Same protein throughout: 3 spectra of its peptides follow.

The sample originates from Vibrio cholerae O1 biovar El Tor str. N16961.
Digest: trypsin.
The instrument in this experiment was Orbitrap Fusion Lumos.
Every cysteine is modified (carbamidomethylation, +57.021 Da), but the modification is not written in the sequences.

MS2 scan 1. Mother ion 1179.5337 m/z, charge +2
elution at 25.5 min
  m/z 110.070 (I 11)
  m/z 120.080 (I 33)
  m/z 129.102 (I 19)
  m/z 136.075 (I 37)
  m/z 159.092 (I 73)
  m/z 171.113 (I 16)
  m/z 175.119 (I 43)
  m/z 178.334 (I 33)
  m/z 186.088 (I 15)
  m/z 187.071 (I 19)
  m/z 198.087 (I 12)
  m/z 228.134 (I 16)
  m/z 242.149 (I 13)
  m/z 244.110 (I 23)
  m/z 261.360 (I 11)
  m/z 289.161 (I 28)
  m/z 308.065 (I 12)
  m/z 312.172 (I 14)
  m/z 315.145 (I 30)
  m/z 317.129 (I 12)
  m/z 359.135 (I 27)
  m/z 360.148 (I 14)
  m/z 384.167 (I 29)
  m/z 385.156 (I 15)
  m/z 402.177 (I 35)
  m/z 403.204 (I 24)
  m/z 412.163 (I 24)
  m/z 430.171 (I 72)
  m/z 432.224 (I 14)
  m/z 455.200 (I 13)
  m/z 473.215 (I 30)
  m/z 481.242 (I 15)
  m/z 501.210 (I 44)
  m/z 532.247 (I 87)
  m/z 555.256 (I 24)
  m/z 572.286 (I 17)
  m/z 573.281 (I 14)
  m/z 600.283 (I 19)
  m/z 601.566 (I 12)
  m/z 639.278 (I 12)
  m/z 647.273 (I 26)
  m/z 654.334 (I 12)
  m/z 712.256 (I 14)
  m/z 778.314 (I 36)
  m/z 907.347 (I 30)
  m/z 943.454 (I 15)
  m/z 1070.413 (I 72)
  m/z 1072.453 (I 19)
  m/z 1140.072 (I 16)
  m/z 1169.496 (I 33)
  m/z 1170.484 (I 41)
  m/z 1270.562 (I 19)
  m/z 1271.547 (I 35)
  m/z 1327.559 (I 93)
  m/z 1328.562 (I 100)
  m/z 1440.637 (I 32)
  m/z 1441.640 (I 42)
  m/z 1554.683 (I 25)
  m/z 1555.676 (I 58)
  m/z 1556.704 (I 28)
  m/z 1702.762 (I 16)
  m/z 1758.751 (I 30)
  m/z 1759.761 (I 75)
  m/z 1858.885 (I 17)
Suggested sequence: ADGWAVGFNLGTVYEMDENNR (0.90)
Explained peaks: 120.080 (imm(F)) | 136.075 (imm(Y)) | 159.092 (imm(W)) | 171.113 (int AV) | 175.119 (y1) | 187.071 (b2) | 228.134 (int NL) | 244.110 (int GW) | 289.161 (y2) | 315.145 (int GWA) | 359.135 (int DGW) | 402.177 (a4) | 403.204 (y3) | 412.163 (b4-H2O) | 430.171 (b4) | 432.224 (int GFNL) | 473.215 (a5) | 501.210 (b5) | 532.247 (y4) | 572.286 (a6) | 600.283 (b6) | 647.273 (y5) | 778.314 (y6) | 907.347 (y7) | 1070.413 (y8) | 1169.496 (y9) | 1327.559 (y11) | 1328.562 (y11 M+1) | 1440.637 (y12) | 1441.640 (y12 M+1) | 1554.683 (y13) | 1758.751 (y15)

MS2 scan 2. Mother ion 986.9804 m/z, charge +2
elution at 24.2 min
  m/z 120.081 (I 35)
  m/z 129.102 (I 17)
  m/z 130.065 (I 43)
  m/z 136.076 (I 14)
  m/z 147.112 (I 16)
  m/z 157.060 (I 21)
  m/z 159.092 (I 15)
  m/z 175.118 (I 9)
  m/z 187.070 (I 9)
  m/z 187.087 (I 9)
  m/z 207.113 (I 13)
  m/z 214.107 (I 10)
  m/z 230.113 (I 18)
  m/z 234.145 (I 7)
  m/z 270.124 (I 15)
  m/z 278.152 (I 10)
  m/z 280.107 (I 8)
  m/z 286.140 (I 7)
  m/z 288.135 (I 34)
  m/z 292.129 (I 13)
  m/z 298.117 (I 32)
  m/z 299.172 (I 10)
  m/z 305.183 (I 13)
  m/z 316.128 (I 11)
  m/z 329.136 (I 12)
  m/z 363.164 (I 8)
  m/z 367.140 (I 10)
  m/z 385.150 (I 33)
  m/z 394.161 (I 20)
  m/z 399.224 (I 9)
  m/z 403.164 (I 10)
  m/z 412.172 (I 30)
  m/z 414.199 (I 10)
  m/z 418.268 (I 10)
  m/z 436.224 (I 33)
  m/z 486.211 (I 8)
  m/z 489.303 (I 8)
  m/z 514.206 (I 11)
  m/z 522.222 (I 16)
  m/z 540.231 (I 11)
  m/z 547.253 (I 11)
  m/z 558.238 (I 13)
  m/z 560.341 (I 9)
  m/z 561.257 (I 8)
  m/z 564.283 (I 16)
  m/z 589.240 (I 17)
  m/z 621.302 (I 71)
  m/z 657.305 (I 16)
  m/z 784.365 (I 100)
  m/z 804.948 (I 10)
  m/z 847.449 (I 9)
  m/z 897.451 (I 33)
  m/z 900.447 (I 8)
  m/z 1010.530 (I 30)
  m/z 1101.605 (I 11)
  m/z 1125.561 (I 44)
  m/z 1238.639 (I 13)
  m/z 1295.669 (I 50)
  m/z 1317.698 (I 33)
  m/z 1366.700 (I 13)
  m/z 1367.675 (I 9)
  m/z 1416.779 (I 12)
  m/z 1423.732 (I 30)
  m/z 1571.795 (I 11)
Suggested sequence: EWSFGAGLDLIYGQGTMK (0.99)
Explained peaks: 120.081 (imm(F)) | 129.102 (y1-H2O) | 136.076 (imm(Y)) | 147.112 (y1) | 159.092 (imm(W)) | 278.152 (y2) | 286.140 (int GLD) | 288.135 (a2) | 292.129 (int SFG) | 298.117 (b2-H2O) | 299.172 (int GAGL) | 316.128 (b2) | 363.164 (int SFGA) | 385.150 (b3-H2O) | 399.224 (int GLDL) | 403.164 (b3) | 436.224 (y4) | 547.253 (y5-NH3) | 564.283 (y5) | 589.240 (b5-H2O) | 621.302 (y6) | 784.365 (y7) | 897.451 (y8) | 1010.530 (y9) | 1125.561 (y10) | 1238.639 (y11) | 1295.669 (y12) | 1366.700 (y13) | 1423.732 (y14)

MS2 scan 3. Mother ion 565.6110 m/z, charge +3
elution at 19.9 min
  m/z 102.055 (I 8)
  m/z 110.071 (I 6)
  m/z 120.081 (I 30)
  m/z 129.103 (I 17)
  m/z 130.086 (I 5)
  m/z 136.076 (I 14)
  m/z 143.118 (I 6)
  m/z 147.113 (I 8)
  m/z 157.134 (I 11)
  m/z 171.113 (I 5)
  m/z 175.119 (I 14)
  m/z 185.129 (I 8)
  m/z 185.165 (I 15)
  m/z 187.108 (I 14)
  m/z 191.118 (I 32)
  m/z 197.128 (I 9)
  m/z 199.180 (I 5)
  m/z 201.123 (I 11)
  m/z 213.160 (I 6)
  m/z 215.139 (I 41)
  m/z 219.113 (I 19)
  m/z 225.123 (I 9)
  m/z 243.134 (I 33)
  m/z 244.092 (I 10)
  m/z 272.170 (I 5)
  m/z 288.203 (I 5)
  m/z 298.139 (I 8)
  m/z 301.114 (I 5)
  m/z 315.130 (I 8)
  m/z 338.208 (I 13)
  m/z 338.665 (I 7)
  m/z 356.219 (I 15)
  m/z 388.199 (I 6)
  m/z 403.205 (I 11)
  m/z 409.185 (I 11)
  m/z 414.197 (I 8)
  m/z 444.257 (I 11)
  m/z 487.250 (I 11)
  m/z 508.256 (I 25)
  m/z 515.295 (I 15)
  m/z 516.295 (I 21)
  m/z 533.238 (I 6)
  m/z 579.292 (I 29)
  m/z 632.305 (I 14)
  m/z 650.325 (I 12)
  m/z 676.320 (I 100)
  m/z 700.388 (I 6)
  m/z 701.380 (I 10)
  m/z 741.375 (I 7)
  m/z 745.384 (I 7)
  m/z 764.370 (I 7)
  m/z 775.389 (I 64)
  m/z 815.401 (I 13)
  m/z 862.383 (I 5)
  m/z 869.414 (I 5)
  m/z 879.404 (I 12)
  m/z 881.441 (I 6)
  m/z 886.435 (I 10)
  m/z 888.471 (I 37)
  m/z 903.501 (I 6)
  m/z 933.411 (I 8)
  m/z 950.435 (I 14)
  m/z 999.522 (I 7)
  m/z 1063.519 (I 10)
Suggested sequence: AFAGDAVIADNAAVM[+15.9949]SR (0.99)
Explained peaks: 120.081 (imm(F)) | 175.119 (y1) | 191.118 (a2) | 219.113 (b2) | 244.092 (int AGD) | 301.114 (int ADN) | 315.130 (int AGDA) | 409.185 (y3) | 414.197 (int IADN) | 444.257 (y4-CH4SO) | 508.256 (y4) | 515.295 (y5-CH4SO) | 533.238 (b6) | 579.292 (y5) | 632.305 (b7) | 650.325 (y6) | 745.384 (b8) | 764.370 (y7) | 815.401 (y8-CH4SO) | 862.383 (y8-NH3) | 879.404 (y8) | 886.435 (y9-CH4SO) | 933.411 (y9-NH3) | 950.435 (y9) | 999.522 (y10-CH4SO) | 1063.519 (y10)
Likely co-fragmented peptide: ELLVCLNNR, charge 2, m/z 565.80; its peaks: 243.134 (b2) | 356.219 (b3) | 403.205 (y3) | 676.320 (y5) | 775.389 (y6) | 888.471 (y7)

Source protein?
Long-chain fatty acid transport protein (VC_1043, Q9KT62).

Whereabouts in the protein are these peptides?
AFAGDAVIADNAAVMSR (41-57), EWSFGAGLDLIYGQGTMK (170-187), ADGWAVGFNLGTVYEMDENNR (220-240).

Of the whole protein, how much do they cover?
Covered: 56 of 428 residues = 13%.